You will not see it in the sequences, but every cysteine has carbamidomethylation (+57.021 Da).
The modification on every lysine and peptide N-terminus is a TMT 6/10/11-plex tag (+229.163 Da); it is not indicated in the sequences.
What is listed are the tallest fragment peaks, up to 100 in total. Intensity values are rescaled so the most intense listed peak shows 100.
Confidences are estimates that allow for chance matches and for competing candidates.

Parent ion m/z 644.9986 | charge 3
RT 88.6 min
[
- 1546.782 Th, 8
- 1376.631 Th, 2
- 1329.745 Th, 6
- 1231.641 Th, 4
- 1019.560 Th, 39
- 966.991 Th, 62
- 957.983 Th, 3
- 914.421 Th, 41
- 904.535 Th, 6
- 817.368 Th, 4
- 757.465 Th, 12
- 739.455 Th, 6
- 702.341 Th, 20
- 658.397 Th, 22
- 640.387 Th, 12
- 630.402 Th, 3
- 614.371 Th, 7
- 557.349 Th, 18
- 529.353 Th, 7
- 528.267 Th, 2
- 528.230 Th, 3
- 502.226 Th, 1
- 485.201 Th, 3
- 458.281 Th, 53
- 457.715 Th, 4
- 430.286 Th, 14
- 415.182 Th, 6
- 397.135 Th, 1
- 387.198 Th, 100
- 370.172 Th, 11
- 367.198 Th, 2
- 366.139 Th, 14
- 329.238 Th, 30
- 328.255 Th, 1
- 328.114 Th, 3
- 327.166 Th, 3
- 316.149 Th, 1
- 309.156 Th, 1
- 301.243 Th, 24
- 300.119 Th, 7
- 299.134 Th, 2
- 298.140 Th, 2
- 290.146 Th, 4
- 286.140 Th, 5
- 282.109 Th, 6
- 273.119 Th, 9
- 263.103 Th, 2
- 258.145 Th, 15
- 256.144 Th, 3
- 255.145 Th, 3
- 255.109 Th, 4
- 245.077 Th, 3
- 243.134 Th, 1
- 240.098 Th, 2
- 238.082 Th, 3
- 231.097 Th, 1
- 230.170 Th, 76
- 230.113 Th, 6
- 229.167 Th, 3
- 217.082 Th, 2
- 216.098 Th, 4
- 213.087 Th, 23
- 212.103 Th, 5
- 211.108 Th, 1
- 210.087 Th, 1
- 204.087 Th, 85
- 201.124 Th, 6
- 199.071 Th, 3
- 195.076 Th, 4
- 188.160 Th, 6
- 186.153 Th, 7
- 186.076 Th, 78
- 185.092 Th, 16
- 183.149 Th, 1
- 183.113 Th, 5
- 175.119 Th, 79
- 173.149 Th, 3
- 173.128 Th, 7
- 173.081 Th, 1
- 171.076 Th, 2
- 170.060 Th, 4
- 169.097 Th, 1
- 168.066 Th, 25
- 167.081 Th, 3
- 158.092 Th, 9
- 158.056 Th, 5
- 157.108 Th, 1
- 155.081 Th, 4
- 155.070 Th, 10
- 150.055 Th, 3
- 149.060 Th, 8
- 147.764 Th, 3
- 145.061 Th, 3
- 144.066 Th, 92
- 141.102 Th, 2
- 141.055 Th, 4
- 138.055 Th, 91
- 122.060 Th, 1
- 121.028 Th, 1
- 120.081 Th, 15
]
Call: VEVTVFDPDSLDPDR
Probability correct: 0.99
Competing matches: -
Formula: C82[13C]4H134N19[15N]O30
Explained intensity: 58%
Bonds covered: 13 of 14
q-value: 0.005
Protein's organism: Homo sapiens
Observed mass: 1931.974 Da
Residues whose order the peaks leave open: S10-L11
Matched peaks: y3 387.20, y1 175.12, whole tag 230.17, precursor^2 966.99, b2 458.28, y8 914.42, b7 1019.56, b1 329.24, a1 301.24, int(DP) 213.09, b4 658.40, y6 702.34, b3 557.35, int(DP-CO) 185.09, immonium F 120.08, a2 430.29, b4-H2O 640.39, b5 757.47, y3-NH3 370.17, y2-NH3 273.12, y1-NH3 158.09, b12 1546.78, int(VT-CO) 173.13, int(PDS) 300.12, a3 529.35, int(PDS-H2O) 282.11, b5-H2O 739.46, b6 904.54, int(VT) 201.12, int(VT-H2O) 183.11, y8^2 457.72, y2 290.15, y7 817.37, b9 1231.64, a4 630.40, int(PDSLD) 528.23, int(DPD) 328.11, y4-NH3 485.20, int(DSL-H2O) 298.14, int(FD) 263.10, y12 1376.63, int(DSL) 316.15, y4 502.23, y1-H2O 157.11

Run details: Taxon: Homo sapiens. The sample: run type: fraction series; strain: HaCaT; material: keratinocyte cell line; extract: Jacalin lectin enriched desialylated O-glycopeptides; method: TMT10plex, Orbitrap Fusion, HCD/ETD; mixed conditions: wild type, GALNT1 knockout, GALNT2 knockout, GALNT3 knockout (three clones each); fraction: high pH fraction 2. The protein sample was treated with trypsin for digestion.